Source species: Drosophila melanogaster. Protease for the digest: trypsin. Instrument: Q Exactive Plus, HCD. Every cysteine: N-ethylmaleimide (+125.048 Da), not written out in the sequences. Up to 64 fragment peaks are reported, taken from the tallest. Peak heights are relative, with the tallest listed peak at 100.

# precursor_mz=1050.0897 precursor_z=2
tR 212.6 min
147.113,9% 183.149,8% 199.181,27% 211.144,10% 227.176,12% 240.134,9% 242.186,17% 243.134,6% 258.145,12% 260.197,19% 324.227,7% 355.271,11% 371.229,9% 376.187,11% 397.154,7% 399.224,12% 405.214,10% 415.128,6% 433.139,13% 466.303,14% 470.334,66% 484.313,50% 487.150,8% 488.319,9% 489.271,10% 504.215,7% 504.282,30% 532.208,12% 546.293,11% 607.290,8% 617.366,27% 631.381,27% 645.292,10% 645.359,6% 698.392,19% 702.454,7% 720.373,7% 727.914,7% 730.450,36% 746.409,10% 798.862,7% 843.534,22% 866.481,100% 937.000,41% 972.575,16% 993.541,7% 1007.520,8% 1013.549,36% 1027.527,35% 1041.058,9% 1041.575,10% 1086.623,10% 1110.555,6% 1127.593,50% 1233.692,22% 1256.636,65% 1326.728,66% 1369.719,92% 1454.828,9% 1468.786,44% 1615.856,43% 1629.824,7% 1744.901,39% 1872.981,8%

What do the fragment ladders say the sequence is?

With a charge of 2+, the precursor at m/z 1050.0897 amounts to 2098.165 Da as a neutral molecule.

y series | from C-terminus | start H2O + H+ (19.018):
y1 147.113: +128.095 = K
y2 260.197: +113.084 = L/I
y4 470.334: +210.137 = a gap that could be L/I + P
y5 698.392: +228.058 = C(+125.05)
y7 866.481: +168.089 = a gap that could be A + P
y8 1013.549: +147.068 = F
y9 1127.593: +114.044 = N
y10 1256.636: +129.043 = E
y11 1369.719: +113.083 = L/I
y12 1468.786: +99.067 = V
y13 1615.856: +147.070 = F
y14 1744.901: +129.045 = E
y15 1872.981: +128.080 = K
From the final y ion to the whole peptide (MH+): 226.19 = an unread stretch

b series, N-terminal end first, starting from the mass of a proton (1.007):
b2 227.176: +226.169 = perhaps L/I + L/I
b3 355.271: +128.095 = K
b4 484.313: +129.042 = E
b5 631.381: +147.068 = F
b6 730.450: +99.069 = V
b7 843.534: +113.084 = L/I
b8 972.575: +129.041 = E
b9 1086.623: +114.048 = N
b10 1233.692: +147.069 = F
b(n) 1629.824: +396.132 = an unread stretch

Combined: <gap 226.169>KEFVLENF<gap 168.089>C<gap 210.137>LK. These steps give only the mass of each gap. Leu and Ile weigh the same, so both are written L.

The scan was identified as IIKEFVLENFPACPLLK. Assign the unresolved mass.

226.169 Da is II, whose residues add up to 226.168.
168.089 Da is PA, whose residues add up to 168.090.
210.137 Da is PL, whose residues add up to 210.137.
Total: 2098.154 Da calculated, 2098.165 Da from the precursor.

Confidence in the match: fairly confident
Annotation:
| m/z | ion |
|---|---|
| 147.113 | y1 |
| 183.149 | PL-CO internal |
| 199.181 | a2 |
| 211.144 | PL internal |
| 227.176 | b2 |
| 240.134 | KE-H2O internal |
| 242.186 | y2-H2O |
| 243.134 | LE internal |
| 258.145 | KE internal |
| 260.197 | y2 |
| 324.227 | PLL internal |
| 355.271 | b3 |
| 371.229 | IKE internal |
| 376.187 | EFV internal |
| 397.154 | PAC internal |
| 405.214 | KEF internal |
| 466.303 | b4-H2O |
| 470.334 | y4 |
| 484.313 | b4 |
| 489.271 | EFVL internal |
| 504.282 | KEFV internal |
| 607.290 | PACPL internal |
| 631.381 | b5 |
| 698.392 | y5 |
| 702.454 | a6 |
| 720.373 | PACPLL internal |
| 730.450 | b6 |
| 843.534 | b7 |
| 866.481 | y7 |
| 937.000 | y15++ |
| 972.575 | b8 |
| 993.541 | y16++ |
| 1013.549 | y8 |
| 1041.575 | precursor-NH3++ |
| 1086.623 | b9 |
| 1127.593 | y9 |
| 1233.692 | b10 |
| 1256.636 | y10 |
| 1369.719 | y11 |
| 1468.786 | y12 |
| 1615.856 | y13 |
| 1629.824 | b13 |
| 1744.901 | y14 |
| 1872.981 | y15 |